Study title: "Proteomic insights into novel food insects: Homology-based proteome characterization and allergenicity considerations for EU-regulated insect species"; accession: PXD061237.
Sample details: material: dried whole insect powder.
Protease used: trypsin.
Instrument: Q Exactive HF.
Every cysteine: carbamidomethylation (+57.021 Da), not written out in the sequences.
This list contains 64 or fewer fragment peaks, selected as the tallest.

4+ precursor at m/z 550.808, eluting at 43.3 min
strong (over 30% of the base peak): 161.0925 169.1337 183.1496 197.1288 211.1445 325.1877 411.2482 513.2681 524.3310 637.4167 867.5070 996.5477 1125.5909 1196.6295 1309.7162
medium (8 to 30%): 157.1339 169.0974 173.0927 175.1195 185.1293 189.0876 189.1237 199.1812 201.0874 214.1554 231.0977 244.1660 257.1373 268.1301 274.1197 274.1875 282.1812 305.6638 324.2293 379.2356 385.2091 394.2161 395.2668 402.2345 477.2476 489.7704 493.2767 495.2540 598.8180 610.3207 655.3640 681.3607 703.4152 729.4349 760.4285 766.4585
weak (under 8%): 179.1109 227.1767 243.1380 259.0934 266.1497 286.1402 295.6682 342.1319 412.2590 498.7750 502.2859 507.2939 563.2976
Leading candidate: TSPVQPAPLIAEETEIIHVR
Conf.: firm
Chemical formula: C98H162N26O31 | Calculated monoisotopic mass: 2199.1899 Da | Share of listed intensity explained: 87% | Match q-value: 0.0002 | Neutral mass: 2199.203 Da | Order not fixed by the main ion series: T1-S2, P8-L9
Peak assignments: IA-CO internal = 157.1339, a2 = 161.0925, PA internal = 169.0974, PV-CO internal = 169.1337, AE-CO internal = 173.0927, y1 = 175.1195, PL-CO internal = 183.1496, IA internal = 185.1293, b2 = 189.0876, PV internal = 197.1288, LI-CO internal = 199.1812, AE internal = 201.0874, PL internal = 211.1445, LI internal = 227.1767, ET internal = 231.0977, EE internal = 259.0934, PAP internal = 266.1497, b3-H2O = 268.1301, y2 = 274.1875, APL internal = 282.1812, b3 = 286.1402, PLI internal = 324.2293, PVQ internal = 325.1877, PAPL internal = 379.2356, b4 = 385.2091, y3-NH3 = 394.2161, APLI internal = 395.2668, y3 = 411.2482, y8-H2O++ = 489.7704, EIIH internal = 493.2767, b5-H2O = 495.2540, y8++ = 498.7750, y13+++ = 507.2939, b5 = 513.2681, y4 = 524.3310, y9++ = 563.2976, y10++ = 598.8180, b6 = 610.3207, y5 = 637.4167, y11++ = 655.3640, b7 = 681.3607, y13++ = 760.4285, y6 = 766.4585, y7 = 867.5070, y8 = 996.5477, y9 = 1125.5909, y10 = 1196.6295, y11 = 1309.7162